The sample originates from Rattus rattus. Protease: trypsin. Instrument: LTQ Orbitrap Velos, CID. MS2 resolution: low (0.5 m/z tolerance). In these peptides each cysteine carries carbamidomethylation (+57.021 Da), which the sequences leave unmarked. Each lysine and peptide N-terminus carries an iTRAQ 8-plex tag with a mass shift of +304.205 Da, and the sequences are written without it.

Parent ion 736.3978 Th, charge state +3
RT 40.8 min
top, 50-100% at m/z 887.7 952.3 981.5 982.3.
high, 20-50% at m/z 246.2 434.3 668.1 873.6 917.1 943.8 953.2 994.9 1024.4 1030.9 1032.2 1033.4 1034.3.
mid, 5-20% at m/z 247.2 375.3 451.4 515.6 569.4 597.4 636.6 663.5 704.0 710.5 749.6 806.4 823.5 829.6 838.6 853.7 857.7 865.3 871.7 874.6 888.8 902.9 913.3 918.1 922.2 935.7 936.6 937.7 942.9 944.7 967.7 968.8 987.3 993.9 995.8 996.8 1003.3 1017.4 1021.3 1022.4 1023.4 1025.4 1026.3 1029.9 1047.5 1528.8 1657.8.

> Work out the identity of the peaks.
246.2 → y2+ +AR
375.3 → y3+ +E
936.6 → y5+ +KE
668.1 → y8++ +RLE
806.4 → y10++ +FE
887.7 → y11++ +Y
434.3 → b1+ +E
597.4 → b2+ +Y
873.6 → b4+ +FE
515.6 → b5++ +R
636.6 → b7++ +LE
917.1 → b9++ +KE
981.5 → b10++ +E
1017.4 → b11++ +A
569.4 → a2+
874.6 → b4+ iso1
937.7 → y5+ iso1

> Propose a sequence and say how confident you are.
EYFERLEKEEAR
Confidence: 99%

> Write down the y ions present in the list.
y2, y3, y5, y8, y10 and y11.

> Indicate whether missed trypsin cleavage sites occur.
The sequence shows 2: after R5 and K8.

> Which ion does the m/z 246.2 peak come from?
Peak at m/z 246.2, assigned y2+: the last 2 residues (AR), charge 1+.